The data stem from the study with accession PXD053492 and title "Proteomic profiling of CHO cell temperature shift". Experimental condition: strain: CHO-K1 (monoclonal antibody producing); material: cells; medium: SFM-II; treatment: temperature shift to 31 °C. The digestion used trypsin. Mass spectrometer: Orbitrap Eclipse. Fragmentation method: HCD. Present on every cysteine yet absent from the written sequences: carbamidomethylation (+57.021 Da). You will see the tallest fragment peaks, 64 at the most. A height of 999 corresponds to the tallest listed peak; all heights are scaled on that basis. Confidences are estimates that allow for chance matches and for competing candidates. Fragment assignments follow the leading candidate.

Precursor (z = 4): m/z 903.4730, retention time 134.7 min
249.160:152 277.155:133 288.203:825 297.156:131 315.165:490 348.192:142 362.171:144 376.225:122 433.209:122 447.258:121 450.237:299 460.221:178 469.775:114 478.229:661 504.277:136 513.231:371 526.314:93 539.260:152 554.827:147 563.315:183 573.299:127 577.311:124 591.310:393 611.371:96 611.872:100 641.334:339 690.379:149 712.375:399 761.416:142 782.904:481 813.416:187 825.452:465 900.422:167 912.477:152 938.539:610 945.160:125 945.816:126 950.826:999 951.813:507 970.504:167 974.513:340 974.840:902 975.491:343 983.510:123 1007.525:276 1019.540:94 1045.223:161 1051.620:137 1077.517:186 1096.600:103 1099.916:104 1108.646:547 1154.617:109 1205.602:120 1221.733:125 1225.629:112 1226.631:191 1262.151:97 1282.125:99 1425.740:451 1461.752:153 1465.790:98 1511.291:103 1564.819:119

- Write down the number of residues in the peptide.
  It contains 35 residues.

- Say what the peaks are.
  249.160 is int YI-CO; 277.155 is int YI; 288.203 is y2; 297.156 is b4-H2O; 315.165 is b4; 348.192 is int AYI; 376.225 is int YIV; 447.258 is int VAYI; 450.237 is a5; 460.221 is b5-H2O; 469.775 is y8^2; 478.229 is b5; 504.277 is y4; 526.314 is y9^2; 554.827 is y10^2; 563.315 is a6; 573.299 is b6-H2O; 591.310 is b6; 611.371 is y11^2; 611.872 is y11^2+i; 641.334 is y5; 690.379 is b7; 712.375 is y6; 761.416 is b8; 813.416 is y14^2; 825.452 is y7; 938.539 is y8; 950.826 is y27^3; 974.513 is y28^3; 974.840 is y28^3+i; 1007.525 is y29^3; 1019.540 is y18^2; 1045.223 is y30^3; 1051.620 is y9; 1108.646 is y10; 1221.733 is y11; 1425.740 is y27^2; 1465.790 is y13

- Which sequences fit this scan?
  SGVAYIVAPSGSAADKVVIEACDELGIILAHTDLR
Reliability: 0.99

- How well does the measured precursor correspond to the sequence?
  That is an error of -2.3 ppm, since the calculated m/z is 903.4751.

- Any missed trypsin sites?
  Missed after K16; count 1.

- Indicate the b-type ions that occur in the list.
  b4, b5, b6, b7 and b8.

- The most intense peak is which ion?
  Ion y27^3 is the peak at m/z 950.826: the last 27 residues (PSGSAADKVVIEACDELGIILAHTDLR), charge 3+.